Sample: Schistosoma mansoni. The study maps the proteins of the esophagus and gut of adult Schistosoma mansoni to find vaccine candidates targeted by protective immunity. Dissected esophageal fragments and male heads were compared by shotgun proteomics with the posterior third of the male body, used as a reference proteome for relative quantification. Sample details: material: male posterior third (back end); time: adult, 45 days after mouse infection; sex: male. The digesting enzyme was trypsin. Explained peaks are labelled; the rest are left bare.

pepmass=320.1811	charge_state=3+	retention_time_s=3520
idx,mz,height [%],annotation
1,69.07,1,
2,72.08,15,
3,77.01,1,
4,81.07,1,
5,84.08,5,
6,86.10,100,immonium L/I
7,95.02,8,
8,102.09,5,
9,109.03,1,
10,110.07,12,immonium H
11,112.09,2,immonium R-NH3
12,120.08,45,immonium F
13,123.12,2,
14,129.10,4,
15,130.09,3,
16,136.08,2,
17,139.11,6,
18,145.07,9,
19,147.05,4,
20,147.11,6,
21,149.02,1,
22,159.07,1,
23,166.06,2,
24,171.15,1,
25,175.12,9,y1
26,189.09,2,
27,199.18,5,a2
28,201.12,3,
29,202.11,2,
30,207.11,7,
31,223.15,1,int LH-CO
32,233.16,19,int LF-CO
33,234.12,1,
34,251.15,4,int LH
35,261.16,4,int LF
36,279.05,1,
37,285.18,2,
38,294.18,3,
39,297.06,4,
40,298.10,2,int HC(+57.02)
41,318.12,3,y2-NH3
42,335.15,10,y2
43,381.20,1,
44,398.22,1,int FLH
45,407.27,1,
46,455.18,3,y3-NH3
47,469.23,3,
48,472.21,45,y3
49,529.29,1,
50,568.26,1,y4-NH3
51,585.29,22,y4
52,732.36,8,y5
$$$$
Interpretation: LLFLHC(+57.02)R, probability 0.99
Chemical formula: C44H71N13O9S; Monoisotopic mass: 957.5218 Da; Mass error: -0.4 ppm; Share of listed intensity explained: 73%; From protein: Eukaryotic translation initiation factor 2 subunit 2 (C4QPK4); Measured neutral mass: 957.521 Da; Order not shown by the fragments: none